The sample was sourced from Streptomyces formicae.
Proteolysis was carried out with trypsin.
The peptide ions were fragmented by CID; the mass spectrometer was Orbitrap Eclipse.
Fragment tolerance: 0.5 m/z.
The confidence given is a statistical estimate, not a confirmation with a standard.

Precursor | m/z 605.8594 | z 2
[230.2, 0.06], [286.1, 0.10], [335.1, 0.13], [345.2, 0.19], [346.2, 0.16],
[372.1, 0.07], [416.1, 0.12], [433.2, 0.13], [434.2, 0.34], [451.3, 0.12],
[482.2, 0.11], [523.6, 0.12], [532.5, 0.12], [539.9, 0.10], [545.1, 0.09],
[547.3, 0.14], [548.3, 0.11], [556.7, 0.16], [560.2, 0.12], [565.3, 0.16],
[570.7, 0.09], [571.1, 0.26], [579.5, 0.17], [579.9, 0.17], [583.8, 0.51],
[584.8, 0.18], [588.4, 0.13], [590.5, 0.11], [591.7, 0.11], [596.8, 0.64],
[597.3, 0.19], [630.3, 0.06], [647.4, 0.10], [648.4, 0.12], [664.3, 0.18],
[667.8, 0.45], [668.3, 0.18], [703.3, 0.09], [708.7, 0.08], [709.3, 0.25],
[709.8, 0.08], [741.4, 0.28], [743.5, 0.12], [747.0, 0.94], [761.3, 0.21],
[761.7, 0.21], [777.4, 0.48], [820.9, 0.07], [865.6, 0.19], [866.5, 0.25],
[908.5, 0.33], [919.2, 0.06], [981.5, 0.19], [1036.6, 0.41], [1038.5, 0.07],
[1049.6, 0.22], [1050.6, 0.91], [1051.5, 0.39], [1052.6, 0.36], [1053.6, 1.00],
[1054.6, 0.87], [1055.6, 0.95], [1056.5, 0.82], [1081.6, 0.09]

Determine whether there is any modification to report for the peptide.
Yes, record a TMTpro tag on the N-terminus.

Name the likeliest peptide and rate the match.
1. (tmtpro)-EITLFQR, probability 99%

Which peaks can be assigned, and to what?
664.3: y5; 777.4: y6; 434.2: b1; 547.3: b2; 648.4: b3; 761.3: b4; 908.5: b5; 1036.6: b6; 286.1: y2-NH3; 433.2: y3-NH3; 630.3: b3-H2O; 743.5: b4-H2O; 596.8: parent-H2O(2+)

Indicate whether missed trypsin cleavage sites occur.
No, none.

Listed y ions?
y5 and y6.

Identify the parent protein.
Methyltransferase domain-containing protein (KY5_4293, A0A291QC79), residues 237 to 243.

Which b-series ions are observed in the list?
b1, b2, b3, b4, b5 and b6.